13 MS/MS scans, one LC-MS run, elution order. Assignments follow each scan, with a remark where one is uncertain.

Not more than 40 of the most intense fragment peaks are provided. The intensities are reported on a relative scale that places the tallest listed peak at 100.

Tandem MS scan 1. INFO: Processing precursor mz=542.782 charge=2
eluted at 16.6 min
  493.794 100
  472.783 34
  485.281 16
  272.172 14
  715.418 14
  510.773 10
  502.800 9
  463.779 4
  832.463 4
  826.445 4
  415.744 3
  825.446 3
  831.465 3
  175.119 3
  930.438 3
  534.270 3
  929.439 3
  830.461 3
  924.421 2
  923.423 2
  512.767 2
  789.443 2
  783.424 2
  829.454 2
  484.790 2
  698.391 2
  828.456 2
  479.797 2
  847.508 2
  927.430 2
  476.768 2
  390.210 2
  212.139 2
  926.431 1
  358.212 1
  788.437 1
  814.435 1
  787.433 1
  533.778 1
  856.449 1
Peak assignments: no ion series assigned
What it could be: not identified

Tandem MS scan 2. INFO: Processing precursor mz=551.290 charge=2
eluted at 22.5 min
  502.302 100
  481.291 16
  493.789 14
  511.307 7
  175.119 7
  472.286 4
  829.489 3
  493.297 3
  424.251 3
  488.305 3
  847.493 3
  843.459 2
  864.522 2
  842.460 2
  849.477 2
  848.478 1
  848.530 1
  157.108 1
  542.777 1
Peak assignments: no ion series assigned
What it could be: unassigned

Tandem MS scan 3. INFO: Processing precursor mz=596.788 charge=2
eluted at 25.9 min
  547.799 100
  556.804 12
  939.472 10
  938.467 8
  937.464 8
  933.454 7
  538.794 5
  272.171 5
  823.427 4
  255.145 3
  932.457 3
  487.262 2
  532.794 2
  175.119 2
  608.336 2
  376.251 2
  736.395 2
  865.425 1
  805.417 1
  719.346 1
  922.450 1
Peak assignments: y(1) = 175.119 | y(2)-NH3 = 255.145 | y(2) = 272.171 | b(1) = 376.251 | y(4) = 487.262 | precursor-H3PO4²⁺ = 547.799 | b(3)-H3PO4 = 608.336 | y(6)-H3PO4 = 719.346 | b(4)-H3PO4 = 736.395 | b(5)-H3PO4 = 823.427
What it could be:
- (+304.21)-AYS(+79.97)QSPR 0.95
Bonds covered: 4 of 6; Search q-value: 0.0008; Residues the ladder does not order: Y2-S3, Q4-S5

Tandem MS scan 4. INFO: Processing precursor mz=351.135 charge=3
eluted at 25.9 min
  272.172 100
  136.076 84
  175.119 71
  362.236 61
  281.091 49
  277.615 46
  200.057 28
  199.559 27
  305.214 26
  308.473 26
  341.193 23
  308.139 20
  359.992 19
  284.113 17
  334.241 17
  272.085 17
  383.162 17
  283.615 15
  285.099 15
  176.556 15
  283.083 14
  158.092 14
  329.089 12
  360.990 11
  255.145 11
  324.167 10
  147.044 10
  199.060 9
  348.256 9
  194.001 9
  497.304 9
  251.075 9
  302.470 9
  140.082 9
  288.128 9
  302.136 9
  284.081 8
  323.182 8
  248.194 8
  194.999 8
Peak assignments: no ion series assigned
What it could be: unknown

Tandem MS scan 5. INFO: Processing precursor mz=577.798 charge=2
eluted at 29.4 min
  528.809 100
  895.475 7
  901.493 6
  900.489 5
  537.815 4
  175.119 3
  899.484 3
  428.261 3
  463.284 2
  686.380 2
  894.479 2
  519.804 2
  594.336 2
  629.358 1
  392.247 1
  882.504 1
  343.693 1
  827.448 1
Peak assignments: y(1) = 175.119 | b(1) = 392.247 | y(4) = 428.261 | b(2) = 463.284 | precursor-H3PO4²⁺ = 528.809 | y(6)-H3PO4 = 594.336 | b(4)-H3PO4 = 629.358 | b(5)-H3PO4 = 686.380 | b(7)-H3PO4 = 882.504
What it could be:
- (+304.21)-SAPS(+79.97)GPVR 0.90
Bonds covered: 4 of 7; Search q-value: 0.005; Residues the ladder does not order: P3-S4, G5-V7

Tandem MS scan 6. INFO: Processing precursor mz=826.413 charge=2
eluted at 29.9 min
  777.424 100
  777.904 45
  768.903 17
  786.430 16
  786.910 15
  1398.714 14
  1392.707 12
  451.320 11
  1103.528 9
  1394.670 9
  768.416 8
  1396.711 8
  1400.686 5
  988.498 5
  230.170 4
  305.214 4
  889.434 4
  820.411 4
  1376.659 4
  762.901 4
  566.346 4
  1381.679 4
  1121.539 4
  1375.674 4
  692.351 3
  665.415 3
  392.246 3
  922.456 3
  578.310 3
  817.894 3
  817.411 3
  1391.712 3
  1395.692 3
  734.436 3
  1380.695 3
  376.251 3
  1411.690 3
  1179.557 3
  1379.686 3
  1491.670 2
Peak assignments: intact tag = 305.214 | b(1) = 392.246 | y(1) = 451.320 | y(2) = 566.346 | b(3) = 578.310 | y(3) = 665.415 | b(4) = 692.351 | y(4)-H3PO4 = 734.436 | precursor-H3PO4²⁺ = 777.424 | precursor-H2O²⁺ = 817.411 | precursor-NH3²⁺ = 817.894 | b(5) = 820.411 | b(6)-H3PO4 = 889.434 | b(7)-H3PO4 = 988.498 | b(8)-H3PO4 = 1103.528
What it could be:
- (+304.21)-SGENQS(+79.97)VDK(+304.21) 0.98
Bonds covered: 7 of 8; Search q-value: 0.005; Residues the ladder does not order: G2-E3

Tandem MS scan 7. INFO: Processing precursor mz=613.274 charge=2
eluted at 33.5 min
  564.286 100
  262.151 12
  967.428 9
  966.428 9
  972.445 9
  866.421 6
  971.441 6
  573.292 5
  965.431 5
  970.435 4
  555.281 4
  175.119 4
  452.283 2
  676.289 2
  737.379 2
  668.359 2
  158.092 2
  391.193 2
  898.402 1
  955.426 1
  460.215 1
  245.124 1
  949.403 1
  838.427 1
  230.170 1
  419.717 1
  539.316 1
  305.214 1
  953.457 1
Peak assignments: y(1)-NH3 = 158.092 | y(1) = 175.119 | y(2)-NH3 = 245.124 | y(2) = 262.151 | intact tag = 305.214 | y(3) = 391.193 | b(1) = 452.283 | y(4)-H3PO4 = 460.215 | b(2) = 539.316 | precursor-H3PO4²⁺ = 564.286 | b(3) = 668.359 | y(6)-H3PO4 = 676.289 | b(4)-H3PO4 = 737.379 | b(5)-H3PO4 = 866.421 | b(6)-H3PO4 = 953.457
What it could be:
- (+304.21)-FSES(+79.97)ESR 0.60

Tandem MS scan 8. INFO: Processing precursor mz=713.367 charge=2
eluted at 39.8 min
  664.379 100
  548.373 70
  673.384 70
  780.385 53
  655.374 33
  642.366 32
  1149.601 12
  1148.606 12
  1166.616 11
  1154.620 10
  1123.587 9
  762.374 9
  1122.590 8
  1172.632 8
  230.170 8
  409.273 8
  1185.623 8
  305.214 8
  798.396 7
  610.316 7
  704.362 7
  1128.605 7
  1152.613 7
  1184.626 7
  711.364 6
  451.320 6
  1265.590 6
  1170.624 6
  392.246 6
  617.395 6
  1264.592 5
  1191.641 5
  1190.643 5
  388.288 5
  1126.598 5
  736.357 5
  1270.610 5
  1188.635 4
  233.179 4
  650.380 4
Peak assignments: intact tag = 305.214 | y(1) = 451.320 | y(2) = 548.373 | y(3)-H3PO4 = 617.395 | precursor-H3PO4²⁺ = 664.379 | precursor-H2O²⁺ = 704.362 | b(4) = 711.364 | b(5)-H3PO4 = 780.385
What it could be:
- (+304.21)-FGDSS(+79.97)PK(+304.21) 0.55

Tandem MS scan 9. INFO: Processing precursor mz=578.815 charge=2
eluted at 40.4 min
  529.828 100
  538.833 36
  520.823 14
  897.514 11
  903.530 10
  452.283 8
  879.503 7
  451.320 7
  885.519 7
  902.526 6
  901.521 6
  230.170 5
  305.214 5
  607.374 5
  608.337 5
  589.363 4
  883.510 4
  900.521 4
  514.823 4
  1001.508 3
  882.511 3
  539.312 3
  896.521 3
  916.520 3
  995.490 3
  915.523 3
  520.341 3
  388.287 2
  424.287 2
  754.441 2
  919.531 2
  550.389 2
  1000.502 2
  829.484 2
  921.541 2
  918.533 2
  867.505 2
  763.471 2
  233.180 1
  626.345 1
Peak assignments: no ion series assigned
What it could be: no confident match

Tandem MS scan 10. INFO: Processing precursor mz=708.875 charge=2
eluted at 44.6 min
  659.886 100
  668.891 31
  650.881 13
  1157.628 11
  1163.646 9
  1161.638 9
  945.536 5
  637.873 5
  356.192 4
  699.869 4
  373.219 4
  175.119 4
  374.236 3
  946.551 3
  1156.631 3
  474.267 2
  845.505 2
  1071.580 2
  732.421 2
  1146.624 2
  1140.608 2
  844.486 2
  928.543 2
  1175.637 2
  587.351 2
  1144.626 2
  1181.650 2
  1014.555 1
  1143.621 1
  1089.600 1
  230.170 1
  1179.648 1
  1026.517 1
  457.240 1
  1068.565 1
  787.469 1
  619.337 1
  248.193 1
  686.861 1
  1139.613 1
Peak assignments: y(1) = 175.119 | y(3)-NH3 = 356.192 | y(3) = 373.219 | y(4)-NH3 = 457.240 | y(4) = 474.267 | y(5) = 587.351 | b(4)-H3PO4 = 619.337 | precursor-H3PO4²⁺ = 659.886 | precursor-H2O²⁺ = 699.869 | b(5)-H3PO4 = 732.421 | y(7) = 787.469 | y(8) = 844.486 | b(6)-H3PO4 = 845.505 | y(9) = 945.536 | b(7)-H3PO4 = 946.551 | b(7)-H2O = 1026.517
What it could be:
- (+304.21)-S(+79.97)TGSLLTPTR 0.99
Bonds covered: 7 of 9; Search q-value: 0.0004; Residues the ladder does not order: S4-L5, P8-T9

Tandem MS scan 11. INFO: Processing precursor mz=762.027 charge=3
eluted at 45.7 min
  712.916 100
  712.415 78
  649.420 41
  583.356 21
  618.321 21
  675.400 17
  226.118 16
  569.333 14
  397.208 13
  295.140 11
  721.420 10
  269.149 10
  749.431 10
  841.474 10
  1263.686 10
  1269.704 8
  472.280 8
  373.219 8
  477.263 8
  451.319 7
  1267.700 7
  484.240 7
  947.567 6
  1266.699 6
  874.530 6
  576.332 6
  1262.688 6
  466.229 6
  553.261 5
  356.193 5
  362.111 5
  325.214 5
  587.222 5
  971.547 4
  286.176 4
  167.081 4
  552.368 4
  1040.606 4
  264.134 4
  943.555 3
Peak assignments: no ion series assigned
What it could be: no confident match

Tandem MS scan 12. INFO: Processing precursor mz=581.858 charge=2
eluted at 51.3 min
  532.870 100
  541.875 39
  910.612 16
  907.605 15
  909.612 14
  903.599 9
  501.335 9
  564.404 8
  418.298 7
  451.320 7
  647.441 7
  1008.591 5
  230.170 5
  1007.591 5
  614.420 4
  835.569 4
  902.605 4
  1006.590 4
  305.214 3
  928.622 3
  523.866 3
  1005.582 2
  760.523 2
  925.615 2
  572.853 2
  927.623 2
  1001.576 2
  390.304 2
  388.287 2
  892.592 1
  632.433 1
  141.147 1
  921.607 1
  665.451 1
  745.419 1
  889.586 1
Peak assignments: no ion series assigned
What it could be: no peptide assigned

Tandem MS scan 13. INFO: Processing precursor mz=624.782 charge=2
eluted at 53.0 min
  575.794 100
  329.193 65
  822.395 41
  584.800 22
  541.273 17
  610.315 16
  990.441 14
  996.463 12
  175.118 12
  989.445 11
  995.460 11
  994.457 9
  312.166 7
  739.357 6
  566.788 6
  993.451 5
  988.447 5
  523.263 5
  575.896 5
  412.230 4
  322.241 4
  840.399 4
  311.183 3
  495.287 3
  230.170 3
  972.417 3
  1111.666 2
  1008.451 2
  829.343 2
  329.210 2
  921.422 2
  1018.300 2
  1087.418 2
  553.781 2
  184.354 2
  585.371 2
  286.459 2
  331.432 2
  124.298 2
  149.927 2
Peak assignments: no ion series assigned
What it could be: no peptide assigned

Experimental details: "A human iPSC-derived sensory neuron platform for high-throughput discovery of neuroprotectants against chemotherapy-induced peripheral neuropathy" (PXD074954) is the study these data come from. The sample was sourced from Homo sapiens. Recorded for this sample: run type: fraction series; extract: Fe-NTA phosphopeptide enrichment; fraction: 21. Protein cleavage by trypsin. For these measurements the instrument was Orbitrap Ascend and fragmentation was done by HCD.